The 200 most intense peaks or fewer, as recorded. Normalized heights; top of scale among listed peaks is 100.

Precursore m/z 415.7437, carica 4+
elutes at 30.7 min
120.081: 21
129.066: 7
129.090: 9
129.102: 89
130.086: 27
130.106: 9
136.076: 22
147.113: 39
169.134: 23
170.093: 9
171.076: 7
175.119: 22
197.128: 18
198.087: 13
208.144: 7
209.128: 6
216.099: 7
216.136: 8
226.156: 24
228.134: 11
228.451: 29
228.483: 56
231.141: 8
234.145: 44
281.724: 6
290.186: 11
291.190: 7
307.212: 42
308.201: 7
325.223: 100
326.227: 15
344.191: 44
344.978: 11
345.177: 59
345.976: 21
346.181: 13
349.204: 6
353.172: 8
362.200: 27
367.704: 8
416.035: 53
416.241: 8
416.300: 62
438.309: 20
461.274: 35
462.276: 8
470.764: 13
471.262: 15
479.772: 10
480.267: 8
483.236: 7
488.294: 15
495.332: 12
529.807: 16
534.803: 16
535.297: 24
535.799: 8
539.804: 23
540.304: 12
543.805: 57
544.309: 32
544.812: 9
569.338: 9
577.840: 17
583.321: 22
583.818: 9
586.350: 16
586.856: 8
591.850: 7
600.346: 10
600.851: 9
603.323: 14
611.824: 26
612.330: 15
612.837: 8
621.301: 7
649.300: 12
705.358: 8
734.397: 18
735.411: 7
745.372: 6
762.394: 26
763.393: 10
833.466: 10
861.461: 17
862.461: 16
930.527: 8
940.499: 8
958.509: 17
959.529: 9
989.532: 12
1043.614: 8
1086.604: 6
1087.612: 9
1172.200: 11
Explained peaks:
  129.102 y1-H2O
  130.086 y1-NH3
  130.106 y1-H2O M+1
  136.076 immonium Y
  147.113 y1
  169.134 internal PV-CO
  197.128 internal PV
  198.087 internal QS-H2O
  208.144 b2-H2O
  209.128 b2-NH3
  216.099 internal QS
  216.136 y2-H2O
  226.156 b2
  228.134 internal VQ
  231.141 y4²⁺
  234.145 y2
  307.212 b3-H2O
  308.201 b3-NH3
  325.223 b3
  326.227 b3 M+1
  344.191 y3-H2O
  345.177 y3-NH3
  346.181 y3-NH3 M+1
  362.200 y3
  438.309 b4
  461.274 y4
  462.276 y4 M+1
  470.764 b9-H2O²⁺
  471.262 b9-NH3²⁺
  479.772 b9²⁺
  495.332 b5
  534.803 b10-H2O²⁺
  535.297 b10-NH3²⁺
  535.799 b10-NH3²⁺ M+1
  539.804 y9²⁺
  540.304 y9²⁺ M+1
  543.805 b10²⁺
  544.309 b10²⁺ M+1
  544.812 b10²⁺ M+2
  583.321 y10²⁺
  583.818 y10²⁺ M+1
  600.346 b11²⁺
  600.851 b11²⁺ M+1
  603.323 y11-NH3²⁺
  611.824 y11²⁺
  612.330 y11²⁺ M+1
  612.837 y11²⁺ M+2
  1086.604 b10
First choice: KPVLGSYRGQIVQSK (very strong)
Calculated monoisotopic mass: 1658.9468 Da | Precursor error: -0.7 ppm | Intensity explained: 61% | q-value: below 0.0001 | From protein: Cytoskeleton-associated protein 2 (CKAP2, Q8WWK9) | Species: Homo sapiens | Residues whose order the peaks leave open: K1-P2, Y7-G9

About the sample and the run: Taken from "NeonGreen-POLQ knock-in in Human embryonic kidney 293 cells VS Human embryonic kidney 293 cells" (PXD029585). The sample was obtained from Homo sapiens. Pull-down of endogenously NeonGreen-tagged DNA polymerase theta (Polθ) from nuclear extracts of HEK-293T knock-in cells to identify its binding partners, compared with the same beads incubated in extracts of untagged parental HEK cells. The study addresses how Polθ repairs DNA double-strand breaks in mitosis and interacts with homologous recombination proteins; three independent experiments were analysed. Experimental condition: strain: HEK-293T; material: nuclear extract; extract: mNeonGreen-Trap immunoprecipitation. Digestion was done with trypsin. Fragmentation was carried out by HCD, with Orbitrap Exploris 480 as the instrument.